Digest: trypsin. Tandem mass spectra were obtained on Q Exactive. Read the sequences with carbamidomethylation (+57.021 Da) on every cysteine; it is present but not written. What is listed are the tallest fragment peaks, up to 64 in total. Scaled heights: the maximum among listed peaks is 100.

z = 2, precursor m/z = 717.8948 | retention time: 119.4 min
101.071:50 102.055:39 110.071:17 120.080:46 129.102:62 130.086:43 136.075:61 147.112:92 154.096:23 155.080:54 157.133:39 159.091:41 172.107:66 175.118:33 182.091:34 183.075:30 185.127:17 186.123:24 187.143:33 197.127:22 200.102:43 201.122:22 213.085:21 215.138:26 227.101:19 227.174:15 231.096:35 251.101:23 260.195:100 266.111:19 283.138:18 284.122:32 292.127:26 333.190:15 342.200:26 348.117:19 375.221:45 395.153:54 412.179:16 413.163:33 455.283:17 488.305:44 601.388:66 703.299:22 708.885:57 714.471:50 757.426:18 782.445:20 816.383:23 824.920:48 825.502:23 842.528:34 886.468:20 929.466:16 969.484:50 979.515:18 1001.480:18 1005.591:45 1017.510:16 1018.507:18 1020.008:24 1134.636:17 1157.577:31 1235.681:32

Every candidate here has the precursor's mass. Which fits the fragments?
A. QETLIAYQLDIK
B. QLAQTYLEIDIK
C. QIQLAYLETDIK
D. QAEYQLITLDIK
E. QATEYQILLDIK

Selected: E, QATEYQILLDIK. Ion types: b and y; matched: 4 for A, 4 for B, 3 for C, 6 for D and 11 for E.

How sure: 99%
Fragment matches:
mz,ion
147.112,y1
260.195,y2
375.221,y3
488.305,y4
601.388,y5
714.471,y6
842.528,y7
1005.591,y8
1134.636,y9
1235.681,y10
200.102,b2
129.102,y1-H2O
130.086,y1-NH3
825.502,y7-NH3
182.091,b2-H2O
183.075,b2-NH3
283.138,b3-H2O
284.122,b3-NH3
412.179,b4-H2O
413.163,b4-NH3
703.299,b6-H2O
816.383,b7-H2O
929.466,b8-H2O
1157.577,b10-H2O
101.071,a1
172.107,a2
708.885,parent-H2O++
213.085,internal TE-H2O
227.174,internal IL
231.096,internal TE
292.127,internal YQ
342.200,internal LLD
455.283,internal ILLD
102.055,immonium E
136.075,immonium Y